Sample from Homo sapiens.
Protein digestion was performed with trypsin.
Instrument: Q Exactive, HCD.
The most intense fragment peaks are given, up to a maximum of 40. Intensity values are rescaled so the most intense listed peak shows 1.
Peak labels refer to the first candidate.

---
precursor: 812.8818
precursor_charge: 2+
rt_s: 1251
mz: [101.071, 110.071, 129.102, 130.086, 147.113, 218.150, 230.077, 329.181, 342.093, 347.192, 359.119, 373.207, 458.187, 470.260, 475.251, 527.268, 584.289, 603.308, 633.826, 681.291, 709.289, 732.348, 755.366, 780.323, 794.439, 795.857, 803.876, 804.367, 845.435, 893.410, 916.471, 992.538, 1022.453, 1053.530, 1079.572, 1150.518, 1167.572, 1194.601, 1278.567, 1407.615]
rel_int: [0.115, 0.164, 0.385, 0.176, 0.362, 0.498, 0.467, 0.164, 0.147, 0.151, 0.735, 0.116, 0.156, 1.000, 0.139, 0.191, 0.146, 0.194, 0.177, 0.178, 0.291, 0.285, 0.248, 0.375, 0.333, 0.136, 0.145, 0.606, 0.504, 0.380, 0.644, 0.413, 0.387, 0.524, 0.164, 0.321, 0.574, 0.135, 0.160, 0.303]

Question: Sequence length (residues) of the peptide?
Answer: A total of 14 residues.

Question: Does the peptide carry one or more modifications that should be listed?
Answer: No, none.

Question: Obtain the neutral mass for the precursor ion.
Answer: Applying (m/z − 1.00728) × 2 yields 1623.749 Da.

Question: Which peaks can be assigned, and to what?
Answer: y_1 +K = 147.113, y_2 +A = 218.150, y_3 +E = 347.192, y_4 +Q = 475.251, y_5 +Q = 603.308, y_6 +E = 732.348, y_7 +L = 845.435, y_8 +A = 916.471, y_9 +H = 1053.530, y_9^2 = 527.268, y_10 +N = 1167.572, y_10^2 = 584.289, y_11^2 +V = 633.826, y_13^2 +NE = 755.366, b_2 +DN = 230.077, b_3 +E = 359.119, b_4 +V = 458.187, b_6 +NH = 709.289, b_7 +A = 780.323, b_8 +L = 893.410, b_9 +E = 1022.453, b_10 +Q = 1150.518, b_11 +Q = 1278.567, b_12 +E = 1407.615, y_1-H2O = 129.102, y_1-NH3 = 130.086, y_3-H2O = 329.181, b_3-NH3 = 342.093, a_6 = 681.291, prec-H2O^2 = 803.876, prec-NH3^2 = 804.367, Q immonium = 101.071, H immonium = 110.071

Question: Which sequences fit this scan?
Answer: DNEVNHALEQQEAK
How sure: 99%
Lower-ranked matches: none in contention

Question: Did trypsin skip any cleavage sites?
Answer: None.

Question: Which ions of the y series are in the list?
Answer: y1, y2, y3, y4, y5, y6, y7, y8, y9, y10, y11 and y13.

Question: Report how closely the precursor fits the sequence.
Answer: Error in ppm: +0.1 (calculated m/z 812.8817).